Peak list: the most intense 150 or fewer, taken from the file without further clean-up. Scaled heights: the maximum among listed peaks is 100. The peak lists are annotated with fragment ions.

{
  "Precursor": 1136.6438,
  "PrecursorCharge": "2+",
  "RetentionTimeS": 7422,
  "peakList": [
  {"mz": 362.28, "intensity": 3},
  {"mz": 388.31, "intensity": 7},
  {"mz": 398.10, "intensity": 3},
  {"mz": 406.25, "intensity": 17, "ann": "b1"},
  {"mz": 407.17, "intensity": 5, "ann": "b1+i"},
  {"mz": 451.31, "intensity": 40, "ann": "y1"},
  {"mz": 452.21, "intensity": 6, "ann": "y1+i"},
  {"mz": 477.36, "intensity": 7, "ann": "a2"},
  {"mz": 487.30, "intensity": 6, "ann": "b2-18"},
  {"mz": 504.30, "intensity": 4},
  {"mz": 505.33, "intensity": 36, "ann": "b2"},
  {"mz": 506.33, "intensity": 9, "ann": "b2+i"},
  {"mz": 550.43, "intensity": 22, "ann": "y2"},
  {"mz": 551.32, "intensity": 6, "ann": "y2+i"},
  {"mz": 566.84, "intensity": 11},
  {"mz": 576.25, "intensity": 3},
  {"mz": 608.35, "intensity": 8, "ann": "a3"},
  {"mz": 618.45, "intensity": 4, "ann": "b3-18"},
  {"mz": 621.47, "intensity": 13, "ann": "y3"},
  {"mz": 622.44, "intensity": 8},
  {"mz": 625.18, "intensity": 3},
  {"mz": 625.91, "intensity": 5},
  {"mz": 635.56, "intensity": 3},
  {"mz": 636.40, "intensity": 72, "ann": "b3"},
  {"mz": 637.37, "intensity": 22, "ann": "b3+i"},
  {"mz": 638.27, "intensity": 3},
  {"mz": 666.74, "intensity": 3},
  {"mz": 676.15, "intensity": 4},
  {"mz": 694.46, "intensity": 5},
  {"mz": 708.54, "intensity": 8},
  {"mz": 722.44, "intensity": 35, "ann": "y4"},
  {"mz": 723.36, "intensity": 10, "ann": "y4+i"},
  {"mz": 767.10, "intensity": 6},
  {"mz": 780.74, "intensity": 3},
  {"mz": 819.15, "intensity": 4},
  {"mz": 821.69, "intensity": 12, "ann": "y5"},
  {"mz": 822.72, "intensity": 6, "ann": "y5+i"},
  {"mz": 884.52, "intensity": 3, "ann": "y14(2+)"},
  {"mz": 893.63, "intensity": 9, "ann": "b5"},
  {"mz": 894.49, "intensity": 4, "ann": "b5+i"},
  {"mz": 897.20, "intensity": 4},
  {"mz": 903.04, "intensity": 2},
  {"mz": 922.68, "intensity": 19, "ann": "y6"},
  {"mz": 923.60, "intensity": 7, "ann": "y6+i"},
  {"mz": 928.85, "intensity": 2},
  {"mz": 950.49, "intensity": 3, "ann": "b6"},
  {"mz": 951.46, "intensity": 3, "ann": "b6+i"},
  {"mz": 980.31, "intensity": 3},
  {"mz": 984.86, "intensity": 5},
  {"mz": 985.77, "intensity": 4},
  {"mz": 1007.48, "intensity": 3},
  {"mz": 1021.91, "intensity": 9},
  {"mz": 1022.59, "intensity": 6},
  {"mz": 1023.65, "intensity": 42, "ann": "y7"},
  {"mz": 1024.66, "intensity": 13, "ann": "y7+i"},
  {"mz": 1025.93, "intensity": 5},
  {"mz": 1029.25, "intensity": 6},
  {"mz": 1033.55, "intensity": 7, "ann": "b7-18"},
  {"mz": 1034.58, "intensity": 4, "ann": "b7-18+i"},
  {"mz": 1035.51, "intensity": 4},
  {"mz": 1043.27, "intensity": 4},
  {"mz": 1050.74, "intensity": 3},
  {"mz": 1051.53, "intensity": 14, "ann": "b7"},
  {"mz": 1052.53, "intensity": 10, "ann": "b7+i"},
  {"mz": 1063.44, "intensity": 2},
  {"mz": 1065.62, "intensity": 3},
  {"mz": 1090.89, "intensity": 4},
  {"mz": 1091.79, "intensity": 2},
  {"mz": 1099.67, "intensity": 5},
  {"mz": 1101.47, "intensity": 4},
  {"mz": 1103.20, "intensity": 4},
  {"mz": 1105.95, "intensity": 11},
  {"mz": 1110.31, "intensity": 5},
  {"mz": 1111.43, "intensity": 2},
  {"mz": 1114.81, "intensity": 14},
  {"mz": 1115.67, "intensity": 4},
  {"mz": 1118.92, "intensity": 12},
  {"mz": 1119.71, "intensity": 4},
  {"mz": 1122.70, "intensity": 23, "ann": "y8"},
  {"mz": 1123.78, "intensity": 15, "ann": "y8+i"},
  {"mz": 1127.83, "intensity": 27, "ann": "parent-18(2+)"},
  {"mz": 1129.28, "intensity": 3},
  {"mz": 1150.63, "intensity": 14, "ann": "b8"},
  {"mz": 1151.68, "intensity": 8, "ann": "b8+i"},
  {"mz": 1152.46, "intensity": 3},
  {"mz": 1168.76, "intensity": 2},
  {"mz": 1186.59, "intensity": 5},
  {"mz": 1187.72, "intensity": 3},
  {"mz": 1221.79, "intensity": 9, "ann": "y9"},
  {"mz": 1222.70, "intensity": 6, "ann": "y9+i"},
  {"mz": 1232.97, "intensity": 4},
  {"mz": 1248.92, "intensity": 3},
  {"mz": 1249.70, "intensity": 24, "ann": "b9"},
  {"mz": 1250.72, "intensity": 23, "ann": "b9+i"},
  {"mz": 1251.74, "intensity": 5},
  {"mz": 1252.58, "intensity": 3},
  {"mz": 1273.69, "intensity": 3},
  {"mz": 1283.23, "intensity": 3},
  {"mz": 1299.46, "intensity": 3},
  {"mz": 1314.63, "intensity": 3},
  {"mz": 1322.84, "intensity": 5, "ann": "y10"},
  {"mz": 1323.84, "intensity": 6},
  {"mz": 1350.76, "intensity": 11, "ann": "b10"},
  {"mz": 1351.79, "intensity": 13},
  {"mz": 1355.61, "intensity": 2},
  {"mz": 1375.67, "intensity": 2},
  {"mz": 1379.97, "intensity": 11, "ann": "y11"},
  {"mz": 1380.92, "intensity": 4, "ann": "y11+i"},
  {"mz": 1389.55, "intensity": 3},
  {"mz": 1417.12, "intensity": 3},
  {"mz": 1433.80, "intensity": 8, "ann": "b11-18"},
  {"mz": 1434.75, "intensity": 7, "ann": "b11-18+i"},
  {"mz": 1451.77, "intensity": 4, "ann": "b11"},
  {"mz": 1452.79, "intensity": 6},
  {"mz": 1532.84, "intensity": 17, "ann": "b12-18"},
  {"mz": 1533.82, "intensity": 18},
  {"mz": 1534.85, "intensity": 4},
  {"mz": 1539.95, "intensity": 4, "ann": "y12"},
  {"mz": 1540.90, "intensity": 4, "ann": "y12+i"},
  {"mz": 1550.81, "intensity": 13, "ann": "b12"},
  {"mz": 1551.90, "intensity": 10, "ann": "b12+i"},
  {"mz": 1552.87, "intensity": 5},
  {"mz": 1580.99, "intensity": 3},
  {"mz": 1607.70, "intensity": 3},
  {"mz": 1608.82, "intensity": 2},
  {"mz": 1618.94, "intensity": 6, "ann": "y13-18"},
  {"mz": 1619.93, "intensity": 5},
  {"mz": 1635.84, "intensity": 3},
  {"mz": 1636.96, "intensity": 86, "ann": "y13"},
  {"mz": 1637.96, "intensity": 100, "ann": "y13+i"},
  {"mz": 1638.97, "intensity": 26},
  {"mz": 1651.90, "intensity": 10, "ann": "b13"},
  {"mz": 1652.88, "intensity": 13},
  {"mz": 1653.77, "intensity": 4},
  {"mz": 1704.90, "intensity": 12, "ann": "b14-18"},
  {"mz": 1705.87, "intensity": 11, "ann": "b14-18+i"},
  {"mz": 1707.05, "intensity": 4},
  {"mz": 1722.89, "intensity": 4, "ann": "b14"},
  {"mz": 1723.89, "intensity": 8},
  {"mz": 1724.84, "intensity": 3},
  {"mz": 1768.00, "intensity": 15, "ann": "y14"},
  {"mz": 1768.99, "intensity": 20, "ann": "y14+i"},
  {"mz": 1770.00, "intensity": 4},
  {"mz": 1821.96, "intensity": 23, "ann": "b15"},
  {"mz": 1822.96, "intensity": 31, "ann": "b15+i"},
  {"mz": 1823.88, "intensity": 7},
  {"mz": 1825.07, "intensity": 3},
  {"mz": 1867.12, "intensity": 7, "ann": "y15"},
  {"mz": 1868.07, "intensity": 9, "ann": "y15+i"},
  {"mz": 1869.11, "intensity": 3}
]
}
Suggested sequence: [TMTpro]-TVMPC[Carbamidomethyl]GTVVTTVTAVK[TMTpro]
Chance of being right: 99%
Close rivals: n/a
Molecular formula: C87[13C]14H176N20[15N]4O29S2 | Theoretical neutral mass: 2271.2828 Da | Precursor mass error: -4.3 ppm | Protein match: C2 domain-containing protein 2 (C2CD2, Q9Y426)

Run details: The sample was taken from Homo sapiens. Recorded for this sample: strain: HEK293A; material: cells; extract: streptavidin pulldown of biotinylated proteins; multiplexed conditions: Galphaq(Q209L)-TurboID, Galphaq(wild type)-TurboID, TurboID-CaaX control. Digestion: trypsin. MS/MS on Orbitrap Fusion, fragmentation by CID. Fragment m/z values are accurate only to about 0.5.